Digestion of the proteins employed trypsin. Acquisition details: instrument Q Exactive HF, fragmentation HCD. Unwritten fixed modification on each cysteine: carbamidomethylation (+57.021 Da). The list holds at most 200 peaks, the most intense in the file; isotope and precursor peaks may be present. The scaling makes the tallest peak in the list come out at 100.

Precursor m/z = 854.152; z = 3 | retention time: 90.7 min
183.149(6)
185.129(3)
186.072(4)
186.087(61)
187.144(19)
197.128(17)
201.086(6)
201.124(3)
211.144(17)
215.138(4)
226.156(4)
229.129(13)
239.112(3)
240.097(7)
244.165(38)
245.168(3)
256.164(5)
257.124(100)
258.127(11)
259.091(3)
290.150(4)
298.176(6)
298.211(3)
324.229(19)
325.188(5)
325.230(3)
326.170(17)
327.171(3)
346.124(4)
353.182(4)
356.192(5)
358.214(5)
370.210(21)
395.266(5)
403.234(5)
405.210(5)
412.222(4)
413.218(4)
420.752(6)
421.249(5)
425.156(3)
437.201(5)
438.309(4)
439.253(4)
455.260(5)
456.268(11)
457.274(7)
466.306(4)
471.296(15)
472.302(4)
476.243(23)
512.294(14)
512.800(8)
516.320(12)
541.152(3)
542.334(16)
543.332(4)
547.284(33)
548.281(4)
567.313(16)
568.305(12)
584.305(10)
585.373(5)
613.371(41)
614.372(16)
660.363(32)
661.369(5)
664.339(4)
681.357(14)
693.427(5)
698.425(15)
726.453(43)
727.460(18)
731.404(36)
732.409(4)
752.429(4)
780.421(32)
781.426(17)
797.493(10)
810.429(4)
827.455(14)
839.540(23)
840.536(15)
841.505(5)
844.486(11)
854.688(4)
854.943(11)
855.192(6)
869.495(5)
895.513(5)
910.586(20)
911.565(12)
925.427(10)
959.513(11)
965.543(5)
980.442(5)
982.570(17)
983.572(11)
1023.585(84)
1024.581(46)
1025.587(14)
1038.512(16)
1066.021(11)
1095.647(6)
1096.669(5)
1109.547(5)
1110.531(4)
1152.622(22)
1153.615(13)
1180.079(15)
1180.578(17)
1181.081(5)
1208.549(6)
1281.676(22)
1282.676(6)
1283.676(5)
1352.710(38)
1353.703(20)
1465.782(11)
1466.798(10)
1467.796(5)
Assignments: 244.165 is y2 +PK | 698.425 is y6 | 827.455 is y7 +E | 1023.585 is y9 +PV | 512.294 is y9²⁺ | 1152.622 is y10 +E | 1281.676 is y11 +E | 1352.710 is y12 +A | 1465.782 is y13 +L | 186.087 is b2 +NA | 257.124 is b3 +A | 370.210 is b4 +L | 693.427 is b7 +PIL | 982.570 is b10 +FAA | 1095.647 is b11 +L | 226.156 is y2-H2O | 568.305 is y5-NH3 | 810.429 is y7-NH3 | 455.260 is y8-NH3²⁺ | 239.112 is b3-H2O | 240.097 is b3-NH3 | 353.182 is b4-NH3 | 965.543 is b10-NH3 | 229.129 is a3 | 183.149 is int. LP-CO | 185.129 is int. AL | 197.128 is int. PV | 201.086 is int. AE | 211.144 is int. LP | 256.164 is int. AAL | 259.091 is int. EE | 290.150 is int. FAA | 298.211 is int. ALL | 324.229 is int. LPI | 326.170 is int. EPV | 356.192 is int. LQN | 395.266 is int. ALPI | 403.234 is int. LFAA | 439.253 is int. PVEL | 471.296 is int. PILF | 542.334 is int. PILFA | 567.313 is int. PVELQ | 613.371 is int. PILFAA | 681.357 is int. PVELQN | 245.168 is y2 iso1 | 258.127 is b3 iso1 | 325.230 is int. LPI iso1 | 327.171 is int. EPV iso1 | 472.302 is int. PILF iso1 | 512.800 is y9²⁺ iso1 | 543.332 is int. PILFA iso1 | 614.372 is int. PILFAA iso1 | 983.572 is b10 iso1 | 1024.581 is y9 iso1 | 1025.587 is y9 iso2 | 1153.615 is y10 iso1 | 1282.676 is y11 iso1 | 1283.676 is y11 iso2 | 1353.703 is y12 iso1
Candidates:
#1 NAALPILFAALLAEEPVELQNVPK	very strong
Modifications: none
Chemical formula: C119H194N28O34
Theoretical neutral mass: 2559.4312 Da
Backbone bonds with an ion: 13 of 23
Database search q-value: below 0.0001